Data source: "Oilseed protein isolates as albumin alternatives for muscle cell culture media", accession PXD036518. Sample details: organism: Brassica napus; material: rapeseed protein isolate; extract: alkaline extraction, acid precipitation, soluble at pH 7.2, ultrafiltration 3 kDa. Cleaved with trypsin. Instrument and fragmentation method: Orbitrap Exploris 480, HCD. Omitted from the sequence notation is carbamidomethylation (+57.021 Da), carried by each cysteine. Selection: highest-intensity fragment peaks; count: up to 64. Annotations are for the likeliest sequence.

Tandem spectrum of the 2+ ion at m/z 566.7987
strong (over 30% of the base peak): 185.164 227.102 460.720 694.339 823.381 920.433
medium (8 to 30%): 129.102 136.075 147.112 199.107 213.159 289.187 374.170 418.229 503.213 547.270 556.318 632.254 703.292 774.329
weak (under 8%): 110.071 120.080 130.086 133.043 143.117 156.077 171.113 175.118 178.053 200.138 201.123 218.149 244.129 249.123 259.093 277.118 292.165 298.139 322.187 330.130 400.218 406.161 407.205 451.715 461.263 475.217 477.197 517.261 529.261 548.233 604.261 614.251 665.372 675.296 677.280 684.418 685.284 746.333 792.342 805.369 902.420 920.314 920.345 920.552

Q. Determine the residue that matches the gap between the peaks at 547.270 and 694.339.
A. Between the peaks lies a gap of 147.069, matching phenylalanine (F), for which the residue mass is 147.068.

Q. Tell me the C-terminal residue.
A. K = lysine.

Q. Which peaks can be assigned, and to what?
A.
- y1 +K, 147.112
- y2 +A, 218.149
- y3 +A, 289.187
- y4 +E, 418.229
- y5 +E, 547.270
- y6 +F, 694.339
- y7 +E, 823.381
- y8 +P, 920.433
- y8++, 460.720
- y9++ +L, 517.261
- b2 +VL, 213.159
- y1-H2O, 129.102
- y1-NH3, 130.086
- y2-H2O, 200.138
- y2-NH3, 201.123
- y4-H2O, 400.218
- y5-H2O, 529.261
- y7-H2O, 805.369
- y8-H2O, 902.420
- y8-H2O++, 451.715
- a2, 185.164
- PE-CO internal, 199.107
- PE internal, 227.102
- EF-CO internal, 249.123
- EE internal, 259.093
- EF internal, 277.118
- EEA internal, 330.130
- PEF internal, 374.170
- EFE internal, 406.161
- FEEA internal, 477.197
- PEFE internal, 503.213
- PEFEE internal, 632.254
- PEFEEA internal, 703.292
- immonium F, 120.080

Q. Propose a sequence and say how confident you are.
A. VLPEFEEAAK
Chance of being right: 99%

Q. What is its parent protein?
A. Protein disulfide-isomerase (HID58_038712, A0ABQ8BPX7, Brassica napus), residues 511 to 520; number of other genes with the same peptide: 3.

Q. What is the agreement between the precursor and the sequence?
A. That is an error of +1.5 ppm, since the calculated m/z is 566.7979.

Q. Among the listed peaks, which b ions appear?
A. b2.

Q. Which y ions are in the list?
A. y1, y2, y3, y4, y5, y6, y7, y8 and y9.